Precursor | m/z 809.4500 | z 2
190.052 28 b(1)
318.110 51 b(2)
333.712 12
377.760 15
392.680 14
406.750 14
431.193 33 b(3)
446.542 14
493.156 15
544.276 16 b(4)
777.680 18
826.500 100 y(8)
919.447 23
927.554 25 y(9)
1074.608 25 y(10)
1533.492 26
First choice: (ac)-M(ox)QILFTPGPLLTTK
Match probability: 0.90
Elemental formula: C75H124N16O21S
Explained intensity: 65%
Backbone bonds with an ion: 6 of 13
Taxon: Paramecium tetraurelia

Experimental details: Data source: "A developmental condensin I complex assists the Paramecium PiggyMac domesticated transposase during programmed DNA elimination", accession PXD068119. Sampled organism(s): Paramecium tetraurelia. For digestion, trypsin was used. Acquisition instrument: timsTOF Pro 2.